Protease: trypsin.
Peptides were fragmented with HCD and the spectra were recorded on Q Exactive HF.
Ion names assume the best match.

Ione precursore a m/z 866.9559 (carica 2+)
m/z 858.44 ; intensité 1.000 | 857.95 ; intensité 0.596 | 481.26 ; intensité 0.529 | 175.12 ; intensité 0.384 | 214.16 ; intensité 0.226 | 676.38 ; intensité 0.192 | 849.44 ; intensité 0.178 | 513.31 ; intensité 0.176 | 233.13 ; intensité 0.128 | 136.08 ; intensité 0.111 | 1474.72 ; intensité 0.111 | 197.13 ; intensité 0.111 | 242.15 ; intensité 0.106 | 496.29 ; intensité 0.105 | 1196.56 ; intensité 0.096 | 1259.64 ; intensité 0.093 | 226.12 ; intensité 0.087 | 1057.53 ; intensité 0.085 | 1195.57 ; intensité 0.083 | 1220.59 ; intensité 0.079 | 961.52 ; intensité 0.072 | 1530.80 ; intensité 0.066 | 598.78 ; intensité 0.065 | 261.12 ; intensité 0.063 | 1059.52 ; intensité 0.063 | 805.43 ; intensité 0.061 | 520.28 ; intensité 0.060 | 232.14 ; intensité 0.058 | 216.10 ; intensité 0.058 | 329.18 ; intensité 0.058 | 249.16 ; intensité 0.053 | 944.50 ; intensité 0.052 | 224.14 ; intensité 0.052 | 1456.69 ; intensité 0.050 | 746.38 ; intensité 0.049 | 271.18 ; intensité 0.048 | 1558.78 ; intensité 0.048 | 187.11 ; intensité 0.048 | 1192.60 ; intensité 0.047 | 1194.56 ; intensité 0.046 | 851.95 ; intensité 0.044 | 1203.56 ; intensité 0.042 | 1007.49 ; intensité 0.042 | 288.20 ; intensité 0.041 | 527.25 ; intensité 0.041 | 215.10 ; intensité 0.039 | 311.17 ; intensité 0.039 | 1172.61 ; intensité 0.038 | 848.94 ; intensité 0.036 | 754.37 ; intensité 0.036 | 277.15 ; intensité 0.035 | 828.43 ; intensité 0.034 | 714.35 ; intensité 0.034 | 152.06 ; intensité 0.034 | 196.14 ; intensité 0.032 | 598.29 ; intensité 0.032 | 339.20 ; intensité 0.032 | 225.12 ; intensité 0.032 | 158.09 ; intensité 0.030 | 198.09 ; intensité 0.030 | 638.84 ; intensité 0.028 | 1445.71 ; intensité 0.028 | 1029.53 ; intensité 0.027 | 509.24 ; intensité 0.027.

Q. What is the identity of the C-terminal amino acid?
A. Arginine [R].

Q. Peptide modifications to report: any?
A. Modifications to report: none.

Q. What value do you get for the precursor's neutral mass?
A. It is 1731.897 Da, since (m/z − 1.00728) × 2 gives that value.

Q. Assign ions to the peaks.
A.
175.12	y1
288.20	y2
513.31	y4
676.38	y5
805.43	y6
961.52	y7
481.26	y7++
638.84	y10++
746.38	y12++
242.15	b2
329.18	b3
1057.53	b9
1220.59	b10
1445.71	b12
1558.78	b13
158.09	y1-NH3
271.18	y2-NH3
496.29	y4-NH3
944.50	y7-NH3
1059.52	y8-NH3
1172.61	y9-NH3
1259.64	y10-NH3
1474.72	y12-NH3
224.14	b2-H2O
225.12	b2-NH3
311.17	b3-H2O
527.25	b5-NH3
754.37	b7-H2O
1203.56	b10-NH3
714.35	b12-H2O++
214.16	a2
1029.53	a9
1192.60	a10
1530.80	a13
857.95	precursor-H2O++
858.44	precursor-NH3++
198.09	int SQ-H2O
216.10	int SQ
226.12	int PQ
233.13	int YP-CO
261.12	int YP
339.20	int PQI
136.08	Imm-Y

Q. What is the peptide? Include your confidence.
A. QLSQSLDREYPQIR [secure]

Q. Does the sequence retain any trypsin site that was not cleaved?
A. The missed-cleavage count is 1, with no cut after R8.

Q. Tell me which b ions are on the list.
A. b2, b3, b9, b10, b12 and b13.

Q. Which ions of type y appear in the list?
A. y1, y2, y4, y5, y6, y7, y10 and y12.

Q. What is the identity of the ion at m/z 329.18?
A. Peak m/z 329.18 -> b3: the first 3 residues (QLS), charge 1+.